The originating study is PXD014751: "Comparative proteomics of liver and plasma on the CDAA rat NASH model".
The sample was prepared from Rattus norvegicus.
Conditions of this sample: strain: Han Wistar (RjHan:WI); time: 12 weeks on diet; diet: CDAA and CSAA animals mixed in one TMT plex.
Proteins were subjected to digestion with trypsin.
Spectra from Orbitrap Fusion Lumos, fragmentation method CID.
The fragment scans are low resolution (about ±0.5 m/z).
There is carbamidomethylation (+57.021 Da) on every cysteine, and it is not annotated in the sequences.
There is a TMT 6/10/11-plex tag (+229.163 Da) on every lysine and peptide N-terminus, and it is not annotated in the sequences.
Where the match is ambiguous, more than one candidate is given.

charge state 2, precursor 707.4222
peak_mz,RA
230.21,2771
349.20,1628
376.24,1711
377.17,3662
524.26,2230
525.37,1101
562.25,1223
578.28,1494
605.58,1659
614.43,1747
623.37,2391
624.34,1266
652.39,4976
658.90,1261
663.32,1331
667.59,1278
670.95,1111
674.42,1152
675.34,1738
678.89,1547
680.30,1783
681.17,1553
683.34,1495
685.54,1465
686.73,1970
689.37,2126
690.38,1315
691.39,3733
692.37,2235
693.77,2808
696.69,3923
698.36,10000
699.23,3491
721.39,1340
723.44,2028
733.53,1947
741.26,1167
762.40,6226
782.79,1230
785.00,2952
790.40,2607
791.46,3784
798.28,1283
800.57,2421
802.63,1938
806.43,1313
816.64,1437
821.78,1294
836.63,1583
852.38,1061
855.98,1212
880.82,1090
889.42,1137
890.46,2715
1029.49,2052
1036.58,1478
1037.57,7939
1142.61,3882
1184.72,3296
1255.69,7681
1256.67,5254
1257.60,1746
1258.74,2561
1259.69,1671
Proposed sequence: FSNLAPLGIPR (confidence 99%)
Mods: only the fixed ones; Elemental formula: C63[13C]4H109N16[15N]O16; Monoisotopic mass: 1412.8343 Da; Observed mass: 1412.830 Da; Order taken from the database: S2-N3, P6-G8, P10-R11
Assigned peaks: 349.20 = a1 | 377.17 = b1 | 578.28 = b3 | 652.39 = y6 | 663.32 = a4 | 674.42 = b4-NH3 | 691.39 = b4 | 698.36 = parent-H2O^2 | 723.44 = y7 | 762.40 = b5 | 836.63 = y8 | 1029.49 = b8 | 1037.57 = y10 | 1142.61 = b9